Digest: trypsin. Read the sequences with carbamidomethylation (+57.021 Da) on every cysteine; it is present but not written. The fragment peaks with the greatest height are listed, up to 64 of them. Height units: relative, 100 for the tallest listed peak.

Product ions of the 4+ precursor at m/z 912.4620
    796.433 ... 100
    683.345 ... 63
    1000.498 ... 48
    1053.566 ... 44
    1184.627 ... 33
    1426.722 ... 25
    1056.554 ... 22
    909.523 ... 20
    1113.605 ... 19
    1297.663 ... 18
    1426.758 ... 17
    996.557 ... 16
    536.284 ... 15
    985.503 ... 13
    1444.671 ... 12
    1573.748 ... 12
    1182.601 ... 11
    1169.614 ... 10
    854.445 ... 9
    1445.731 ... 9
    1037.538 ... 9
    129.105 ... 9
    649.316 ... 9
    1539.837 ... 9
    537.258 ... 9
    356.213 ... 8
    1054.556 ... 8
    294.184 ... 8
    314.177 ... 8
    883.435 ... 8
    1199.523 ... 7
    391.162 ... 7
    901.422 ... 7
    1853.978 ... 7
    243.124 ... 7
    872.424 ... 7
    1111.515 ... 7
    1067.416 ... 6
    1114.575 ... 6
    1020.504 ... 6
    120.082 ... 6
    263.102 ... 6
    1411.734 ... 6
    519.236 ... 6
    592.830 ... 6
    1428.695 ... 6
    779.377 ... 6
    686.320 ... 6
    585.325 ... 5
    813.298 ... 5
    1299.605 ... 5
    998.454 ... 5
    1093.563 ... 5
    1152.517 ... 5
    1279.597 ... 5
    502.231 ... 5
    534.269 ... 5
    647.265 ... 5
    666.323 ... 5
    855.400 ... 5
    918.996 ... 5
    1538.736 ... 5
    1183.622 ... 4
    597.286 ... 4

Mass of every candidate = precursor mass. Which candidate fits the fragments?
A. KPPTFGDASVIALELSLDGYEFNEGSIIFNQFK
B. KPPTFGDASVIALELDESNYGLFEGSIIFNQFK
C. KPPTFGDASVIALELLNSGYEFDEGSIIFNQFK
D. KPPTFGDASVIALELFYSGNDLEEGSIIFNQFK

C; KPPTFGDASVIALELLNSGYEFDEGSIIFNQFK. b and y ions matched: 15 for A, 15 for B, 20 for C and 16 for D.

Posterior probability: 0.99
Assigned peaks: 120.082 is immonium F | 263.102 is internal FD | 294.184 is y2 | 391.162 is internal FGDA | 536.284 is y4 | 592.830 is b12^2 | 649.316 is y11^2 | 666.323 is y5-17 | 683.345 is y5 | 796.433 is y6 | 883.435 is b9-18 | 909.523 is y7 | 918.996 is b18-17^2 | 996.557 is y8 | 1000.498 is b10 | 1037.538 is b20^2 | 1053.566 is y9 | 1093.563 is b21-17^2 | 1113.605 is b11 | 1182.601 is y10 | 1184.627 is b12 | 1297.663 is y11 | 1426.722 is y12-18 | 1426.758 is b14 | 1538.736 is y28^2 | 1539.837 is b15 | 1573.748 is y13 | 1853.978 is b18